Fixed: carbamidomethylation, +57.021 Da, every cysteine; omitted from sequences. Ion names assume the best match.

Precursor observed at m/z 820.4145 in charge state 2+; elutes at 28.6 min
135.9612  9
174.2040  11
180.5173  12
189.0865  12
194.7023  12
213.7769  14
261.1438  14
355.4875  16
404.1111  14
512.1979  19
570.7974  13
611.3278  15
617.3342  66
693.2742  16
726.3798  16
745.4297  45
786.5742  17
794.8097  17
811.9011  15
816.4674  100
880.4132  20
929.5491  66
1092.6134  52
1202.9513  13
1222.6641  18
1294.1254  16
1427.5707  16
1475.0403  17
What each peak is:
mz,ion
816.4674,y8
617.3342,y6
929.5491,y9
1092.6134,y10
745.4297,y7
693.2742,b6-H2O
726.3798,y13^2+
611.3278,y11^2+
811.9011,prec-NH3^2+
189.0865,b2
Candidate peptides:
* TSTEEYIAKANAVSR, secure
Molecular formula: C69H114N20O26 | Calculated monoisotopic mass: 1638.8213 Da | Intensity explained: 60% | Bond coverage: 7 of 14 | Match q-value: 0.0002 | Observed mass: 1638.814 Da | Stretches of unproven order: T1-S2, T3-E4, A10-R15

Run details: The sample was sourced from Flavobacterium johnsoniae UW101. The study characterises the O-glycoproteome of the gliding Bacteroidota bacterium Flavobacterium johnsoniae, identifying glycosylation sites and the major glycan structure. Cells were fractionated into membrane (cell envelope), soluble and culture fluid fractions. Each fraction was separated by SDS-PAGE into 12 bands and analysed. Sample conditions: strain: UW101; extract: SDS-PAGE gel bands, trypsin digest. Digestion protease: trypsin. MS/MS acquired on Orbitrap Fusion Lumos.